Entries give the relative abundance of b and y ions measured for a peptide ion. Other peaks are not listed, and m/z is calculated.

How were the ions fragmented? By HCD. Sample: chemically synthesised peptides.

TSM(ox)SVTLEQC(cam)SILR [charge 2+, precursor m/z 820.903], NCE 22
175.119 11 y1
288.203 14 y2
336.122 5 b3
401.287 4 y3
423.154 7 b4
488.319 10 y4
522.223 26 b5
623.271 11 b6
648.350 15 y5
726.863 29 y12^2
736.355 10 b7
770.379 5 y13^2
776.408 28 y6
865.397 9 b8
905.451 54 y7
993.456 6 b9
1018.535 31 y8
1119.583 100 y9
1153.486 4 b10
1218.651 8 y10
1240.518 1 b11
1305.683 16 y11
1353.603 3 b12
1466.687 4 b13

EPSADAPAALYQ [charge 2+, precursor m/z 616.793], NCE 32
147.076 100 y1
227.103 2 b2
310.140 55 y2
500.199 3 b5
571.236 15 b6
739.326 10 b8
810.363 29 b9
923.447 17 b10

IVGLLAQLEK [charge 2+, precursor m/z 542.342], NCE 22
147.113 3 y1
213.160 53 b2
270.181 9 b3
276.155 2 y2
383.265 12 b4
389.239 2 y3
436.266 2 y8^2
485.800 5 y9^2
496.349 6 b5
517.298 4 y4
567.386 2 b6
588.335 18 y5
695.445 1 b7
701.419 24 y6
808.529 1 b8
814.503 4 y7
871.525 100 y8
937.572 2 b9
970.593 8 y9

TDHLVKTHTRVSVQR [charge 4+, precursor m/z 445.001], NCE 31
175.119 11 y1
217.082 16 b2
303.178 5 y2
328.190 34 y8^3
354.141 37 b3
361.872 39 y9^3
372.727 3 y6^2
398.222 5 b7^2
402.246 5 y3
404.570 18 y10^3
423.251 68 y7^2
430.242 5 b11^3
437.593 26 y11^3
466.751 3 b8^2
467.225 26 b4
475.288 45 y12^3
489.278 8 y4
491.781 92 y8^2
492.276 45 b13^3
520.974 97 y13^3
542.305 100 y9^2
559.317 39 y14^3
566.293 16 b5
588.346 5 y5
606.352 53 y10^2
655.886 50 y11^2
694.388 3 b6
712.428 24 y12^2